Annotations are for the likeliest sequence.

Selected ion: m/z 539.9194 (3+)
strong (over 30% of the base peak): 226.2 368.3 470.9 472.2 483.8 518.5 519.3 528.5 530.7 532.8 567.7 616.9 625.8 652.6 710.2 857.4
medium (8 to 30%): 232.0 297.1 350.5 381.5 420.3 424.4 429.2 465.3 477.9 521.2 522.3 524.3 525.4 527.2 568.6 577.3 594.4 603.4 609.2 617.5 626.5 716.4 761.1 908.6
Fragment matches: 232.0: y2 +GR; 609.2: y5 +S[+79.9663]PL; 710.2: y6 +T; 857.4: y7 +M[+15.9949]; 429.2: y7++; 577.3: y10++ +APQ; 625.8: y11++ +P; 297.1: b3 +APQ; 368.3: b4 +A; 465.3: b5 +P; 381.5: b8++ +APQ; 908.6: b9 +M[+15.9949]; 424.4: y4-H2O; 420.3: y7-H2O++; 528.5: y10-H3PO4++; 716.4: y13-H2O++
Best candidate: APQAPAPQM[+15.9949]TS[+79.9663]PLGR (98%)
Calculated mass: 1616.7382 Da
Mass error: -1.1 ppm
Explained intensity: 38%
Cleavages seen: 7 of 14
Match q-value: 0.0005
Neutral mass: 1616.736 Da
Order not fixed by the main ion series: A1-Q3, A6-Q8, S11-L13, G14-R15

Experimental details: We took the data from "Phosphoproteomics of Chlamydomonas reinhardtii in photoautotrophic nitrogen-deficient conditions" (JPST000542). The sample: organism: Chlamydomonas reinhardtii; material: cells; genotype: wild type; medium: photoautotrophic, nitrogen-deficient, air with 5% CO2. The proteins were cleaved with trypsin. Spectrometer: LTQ Orbitrap. Fragment masses are of low resolution, good to about 0.5 m/z.